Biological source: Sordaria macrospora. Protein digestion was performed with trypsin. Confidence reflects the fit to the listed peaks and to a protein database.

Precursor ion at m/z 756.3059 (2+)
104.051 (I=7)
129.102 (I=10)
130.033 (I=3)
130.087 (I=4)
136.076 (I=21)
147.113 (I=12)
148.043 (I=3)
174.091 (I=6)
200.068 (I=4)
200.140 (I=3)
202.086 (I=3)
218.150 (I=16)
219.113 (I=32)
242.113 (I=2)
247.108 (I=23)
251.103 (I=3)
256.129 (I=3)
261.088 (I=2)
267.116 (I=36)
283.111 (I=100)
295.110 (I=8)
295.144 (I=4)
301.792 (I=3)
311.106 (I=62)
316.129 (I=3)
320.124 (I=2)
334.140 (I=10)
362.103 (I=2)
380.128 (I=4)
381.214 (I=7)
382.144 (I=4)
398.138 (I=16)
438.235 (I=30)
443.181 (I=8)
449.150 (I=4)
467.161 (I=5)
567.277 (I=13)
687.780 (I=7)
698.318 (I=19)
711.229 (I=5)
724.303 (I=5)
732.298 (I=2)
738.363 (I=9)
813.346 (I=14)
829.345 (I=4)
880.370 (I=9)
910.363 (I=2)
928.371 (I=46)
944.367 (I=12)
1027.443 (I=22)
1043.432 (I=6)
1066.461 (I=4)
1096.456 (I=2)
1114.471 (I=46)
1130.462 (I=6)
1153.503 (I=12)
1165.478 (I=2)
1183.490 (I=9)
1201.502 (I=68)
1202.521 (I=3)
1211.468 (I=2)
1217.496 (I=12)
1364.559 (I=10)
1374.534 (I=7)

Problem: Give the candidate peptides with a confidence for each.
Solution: M[+15.9949]YSSVDDMEGYAK - 99%

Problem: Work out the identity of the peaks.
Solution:
a2 283.11
y11 1201.50
b2 311.11
y10 1114.47
y8 928.37
y4 438.24
b2-CH4SO 247.11
y9 1027.44
immonium Y 136.08
y6 698.32
y2 218.15
b3 398.14
y7 813.35
y5 567.28
y1 147.11
y1-H2O 129.10
b3-CH4SO 334.14
y12 1364.56
y11-H2O 1183.49
y3 381.21
immonium M 104.05
precursor-CH4SO++ 724.30
b4-H2O 467.16
y1-NH3 130.09
b3-H2O 380.13
int. YS 251.10
y2-H2O 200.14
int. DDM 362.10
y10-H2O 1096.46
y8-H2O 910.36
int. ME 261.09

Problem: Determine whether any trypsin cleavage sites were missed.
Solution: None.

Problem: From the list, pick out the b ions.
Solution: b2 and b3.

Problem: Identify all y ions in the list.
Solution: y1, y2, y3, y4, y5, y6, y7, y8, y9, y10, y11 and y12.